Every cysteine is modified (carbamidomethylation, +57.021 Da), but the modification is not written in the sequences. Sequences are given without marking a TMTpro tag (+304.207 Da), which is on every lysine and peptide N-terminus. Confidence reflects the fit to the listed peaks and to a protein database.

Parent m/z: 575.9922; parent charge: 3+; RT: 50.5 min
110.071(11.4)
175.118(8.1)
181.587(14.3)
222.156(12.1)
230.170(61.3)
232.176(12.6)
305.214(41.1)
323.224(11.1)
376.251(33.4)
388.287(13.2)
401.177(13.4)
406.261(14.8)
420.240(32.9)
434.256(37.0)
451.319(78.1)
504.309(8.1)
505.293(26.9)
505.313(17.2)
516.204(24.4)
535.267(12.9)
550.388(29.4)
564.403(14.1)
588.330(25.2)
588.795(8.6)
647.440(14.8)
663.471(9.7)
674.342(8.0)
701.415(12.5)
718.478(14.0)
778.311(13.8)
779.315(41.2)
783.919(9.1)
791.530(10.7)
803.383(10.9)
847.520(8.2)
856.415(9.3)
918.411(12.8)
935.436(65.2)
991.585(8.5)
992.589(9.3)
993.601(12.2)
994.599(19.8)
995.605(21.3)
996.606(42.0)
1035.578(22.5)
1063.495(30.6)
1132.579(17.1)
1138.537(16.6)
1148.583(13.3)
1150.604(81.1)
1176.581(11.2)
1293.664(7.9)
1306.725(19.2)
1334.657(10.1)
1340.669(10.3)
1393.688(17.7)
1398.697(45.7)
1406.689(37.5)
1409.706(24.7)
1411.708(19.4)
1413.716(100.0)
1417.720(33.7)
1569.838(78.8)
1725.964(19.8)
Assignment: DDREDQLVK
Reliability: 0.99
Elemental formula: C61[13C]14H126N16[15N]4O25 | Intensity explained: 30% | Backbone bonds with an ion: 6 of 8 | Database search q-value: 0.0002 | Precursor neutral mass: 1724.955 Da | Order not shown by the fragments: R3-D5
Ion assignments:
305.21  intact tag
401.18  int(DRE)
420.24  b1
451.32  y1
516.20  int(DRED)
535.27  b2
550.39  y2
588.80  b7^2
663.47  y3
674.34  b3-NH3
791.53  y4
803.38  b4-NH3
918.41  b5-NH3
935.44  b5
1063.50  b6
1148.58  a7
1176.58  b7
1306.73  y8
1725.96  p

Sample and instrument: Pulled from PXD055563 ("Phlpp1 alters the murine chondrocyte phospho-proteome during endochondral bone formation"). The sample comes from Mus musculus. Experimental condition: material: chondrocytes; extract: total protein (unenriched); fraction: 03. The sample was digested using trypsin. The peptides were measured on Orbitrap Fusion Lumos.